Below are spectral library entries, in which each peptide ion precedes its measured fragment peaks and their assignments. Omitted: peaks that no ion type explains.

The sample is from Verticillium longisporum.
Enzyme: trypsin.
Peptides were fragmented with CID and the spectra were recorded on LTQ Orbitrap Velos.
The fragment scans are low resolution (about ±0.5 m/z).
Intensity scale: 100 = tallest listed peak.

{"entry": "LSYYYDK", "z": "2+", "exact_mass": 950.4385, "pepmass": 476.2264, "ions": [[173.16, 8, "a2+"], [201.12, 15, "b2+"], [346.05, 3, "b3-H2O+"], [376.22, 5, "y5++"], [425.25, 7, "y3+"], [467.24, 82, "prec-H2O++"], [588.23, 15, "y4+"], [751.43, 100, "y5+"], [752.41, 2, "y5+ 13C"], [820.28, 3, "y6-H2O+"], [838.56, 23, "y6+"]]}
Estimated confidence: 98%

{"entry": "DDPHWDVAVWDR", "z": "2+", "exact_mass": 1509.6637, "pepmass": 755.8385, "ions": [[465.28, 3, "b4+"], [592.31, 8, "y9++"], [631.79, 13, "y10-H2O++"], [640.88, 100, "y10++"], [698.37, 6, "y11++"], [738.48, 11, "a6+"], [860.56, 7, "y7+"], [865.40, 2, "b7+"], [936.41, 2, "b8+"], [1046.67, 8, "y8+"], [1047.50, 5, "y8+ 13C"]]}
Estimated confidence: 99%

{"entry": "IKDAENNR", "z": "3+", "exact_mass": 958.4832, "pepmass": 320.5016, "ions": [[175.13, 3, "y1+"], [242.20, 5, "b2+"], [279.06, 23, "b5++"], [289.35, 26, "y2+"], [302.10, 28, "y5++"], [314.71, 26, "prec-H2O+++"], [403.19, 52, "y3+"], [404.17, 9, "y3+ 13C"], [424.00, 100, "y7++"]]}
Estimated confidence: 98%